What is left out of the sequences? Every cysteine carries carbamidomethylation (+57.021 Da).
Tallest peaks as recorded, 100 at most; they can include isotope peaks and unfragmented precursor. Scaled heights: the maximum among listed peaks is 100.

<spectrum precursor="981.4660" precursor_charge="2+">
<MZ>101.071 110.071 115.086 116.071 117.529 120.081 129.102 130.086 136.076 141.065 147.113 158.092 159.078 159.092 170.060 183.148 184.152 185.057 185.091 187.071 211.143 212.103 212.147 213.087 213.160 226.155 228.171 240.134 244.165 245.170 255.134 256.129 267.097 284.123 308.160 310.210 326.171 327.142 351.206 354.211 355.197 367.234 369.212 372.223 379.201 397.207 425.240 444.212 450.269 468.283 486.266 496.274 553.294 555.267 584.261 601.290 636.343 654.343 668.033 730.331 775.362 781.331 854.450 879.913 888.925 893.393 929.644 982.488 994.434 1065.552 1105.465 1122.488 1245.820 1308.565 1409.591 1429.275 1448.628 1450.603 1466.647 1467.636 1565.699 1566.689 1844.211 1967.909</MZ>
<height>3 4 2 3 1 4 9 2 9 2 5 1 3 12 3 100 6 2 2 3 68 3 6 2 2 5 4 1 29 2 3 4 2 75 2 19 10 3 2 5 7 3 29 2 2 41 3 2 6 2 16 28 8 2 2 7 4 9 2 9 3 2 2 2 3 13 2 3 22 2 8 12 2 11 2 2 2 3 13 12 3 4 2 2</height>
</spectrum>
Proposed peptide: ADPIVGTWQTYEDNQPK
Certainty: secure
Formula: C87H128N22O30
Monoisotopic mass: 1960.9167 Da
Precursor error: +0.4 ppm
Explained intensity: 86%
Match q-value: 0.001
Measured neutral mass: 1960.917 Da
Order not shown by the fragments: A1-D2
Ion assignments: 147.11 y1 | 244.17 y2 | 372.22 y3 | 486.27 y4 | 601.29 y5 | 730.33 y6 | 893.39 y7 | 994.43 y8 | 1122.49 y9 | 1308.57 y10 | 1466.65 y12 | 1565.70 y13 | 187.07 b2 | 284.12 b3 | 397.21 b4 | 496.27 b5 | 553.29 b6 | 654.34 b7 | 129.10 y1-H2O | 130.09 y1-NH3 | 226.16 y2-H2O | 354.21 y3-H2O | 355.20 y3-NH3 | 584.26 y5-NH3 | 1105.47 y9-NH3 | 1448.63 y12-H2O | 879.91 y15-NH3++ | 379.20 b4-H2O | 159.08 a2 | 256.13 a3 | 369.21 a4 | 183.15 internal PI-CO | 185.09 internal DP-CO | 211.14 internal PI | 213.09 internal DP | 213.16 internal IV | 310.21 internal PIV | 326.17 internal DPI | 367.23 internal PIVG | 425.24 internal DPIV | 101.07 immonium Q | 136.08 immonium Y | 159.09 immonium W | 184.15 internal PI-CO iso1 | 212.15 internal PI iso1 | 245.17 y2 iso1 | 1566.69 y13 iso1

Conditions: The digestion used trypsin. MS instrument: Q Exactive. The peak lists were processed by MaxQuant, which moves fragments of known charge to their 1+ m/z.